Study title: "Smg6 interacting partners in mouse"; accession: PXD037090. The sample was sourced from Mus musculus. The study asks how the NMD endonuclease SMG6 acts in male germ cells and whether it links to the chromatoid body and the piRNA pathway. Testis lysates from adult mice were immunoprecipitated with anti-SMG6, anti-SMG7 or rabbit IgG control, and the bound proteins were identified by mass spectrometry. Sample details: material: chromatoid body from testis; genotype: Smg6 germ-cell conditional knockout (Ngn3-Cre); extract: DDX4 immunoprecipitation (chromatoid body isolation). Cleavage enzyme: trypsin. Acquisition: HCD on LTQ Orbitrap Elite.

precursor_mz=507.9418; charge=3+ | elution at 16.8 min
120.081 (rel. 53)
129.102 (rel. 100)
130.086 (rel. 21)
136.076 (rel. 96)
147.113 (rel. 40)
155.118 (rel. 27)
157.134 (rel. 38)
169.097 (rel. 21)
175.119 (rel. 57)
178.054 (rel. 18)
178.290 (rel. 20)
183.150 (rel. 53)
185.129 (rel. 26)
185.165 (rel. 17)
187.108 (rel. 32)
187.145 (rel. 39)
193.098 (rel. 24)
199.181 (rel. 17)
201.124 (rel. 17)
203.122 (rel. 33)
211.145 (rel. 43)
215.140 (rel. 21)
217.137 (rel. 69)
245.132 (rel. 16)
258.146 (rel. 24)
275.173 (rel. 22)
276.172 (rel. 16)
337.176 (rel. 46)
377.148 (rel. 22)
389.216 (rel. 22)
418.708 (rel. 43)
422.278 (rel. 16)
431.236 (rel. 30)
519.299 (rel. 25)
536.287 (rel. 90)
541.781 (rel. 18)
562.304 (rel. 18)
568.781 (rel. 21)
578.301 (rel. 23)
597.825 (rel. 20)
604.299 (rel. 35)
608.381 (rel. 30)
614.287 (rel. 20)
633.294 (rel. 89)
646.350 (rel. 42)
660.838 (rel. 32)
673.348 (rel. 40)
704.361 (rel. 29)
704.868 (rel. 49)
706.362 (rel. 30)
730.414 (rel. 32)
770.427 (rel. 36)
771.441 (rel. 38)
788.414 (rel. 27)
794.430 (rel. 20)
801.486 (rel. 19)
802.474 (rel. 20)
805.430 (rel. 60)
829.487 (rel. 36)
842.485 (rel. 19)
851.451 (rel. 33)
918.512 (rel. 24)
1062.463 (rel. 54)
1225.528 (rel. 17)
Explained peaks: y1 +K 147.113; y2 +Q 275.173; y4 +ML 519.299; y6 +FQ 794.430; y7 +G 851.451; y12++ 704.868; b2 +LT 215.140; y1-H2O 129.102; y1-NH3 130.086; y2-NH3 258.146; a2 187.145; immonium F 120.081
Peptide call: LTDKNVGFQMLQK
Reliability: 99%
Mods: none; Theoretical neutral mass: 1520.8021 Da; Mass error: +1.0 ppm; Protein match: SURP and G-patch domain-containing protein 2 (Sugp2, Q8CH09); Location: 994-1006; Taxon: Mus musculus; Neutral mass: 1520.804 Da; Order taken from the database: D3-V6, F8-Q9, M10-L11